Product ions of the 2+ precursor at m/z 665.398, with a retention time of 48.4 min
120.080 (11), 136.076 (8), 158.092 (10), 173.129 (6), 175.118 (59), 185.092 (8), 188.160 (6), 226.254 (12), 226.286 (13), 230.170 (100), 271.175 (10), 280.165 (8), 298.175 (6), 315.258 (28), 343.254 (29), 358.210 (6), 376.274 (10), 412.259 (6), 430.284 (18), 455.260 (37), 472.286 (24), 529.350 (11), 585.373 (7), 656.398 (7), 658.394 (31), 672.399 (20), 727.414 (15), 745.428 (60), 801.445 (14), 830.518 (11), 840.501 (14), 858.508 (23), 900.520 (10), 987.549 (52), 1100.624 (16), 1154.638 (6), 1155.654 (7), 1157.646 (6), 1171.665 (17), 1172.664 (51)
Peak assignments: tag ion at 230.170; b5 at 745.428; y1 at 175.118; y9 at 987.549; y4-NH3 at 455.260; b4 at 658.394; b1 at 343.254; a1 at 315.258; y4 at 472.286; b6 at 858.508; y6 at 672.399; b2 at 430.284; b5-H2O at 727.414; b6-H2O at 840.501; y7 at 801.445; b3 at 529.350; a6 at 830.518; y8 at 900.520; y2-NH3 at 271.175; y1-NH3 at 158.092; internal-PS at 185.092; internal-SIP-H2O at 280.165; p-H2O²⁺ at 656.398; y5 at 585.373; internal-SIP at 298.175; y3-NH3 at 358.210
Assignment: [+229.1629]-ISVESIPSLR
Estimated confidence: 0.99
Other candidates: none
Calculated mass: 1328.7867 Da
Share of listed intensity explained: 78%
Bonds covered: 7 of 9
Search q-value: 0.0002
Organism: Homo sapiens

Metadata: This sample is of Homo sapiens origin. Recorded for this sample: strain: SaOS-2; material: osteosarcoma cells; tmt mix: MST4 overexpression and empty vector control, three replicates each. The digesting enzyme was trypsin. Mass spectrometer Orbitrap Fusion, fragmentation HCD.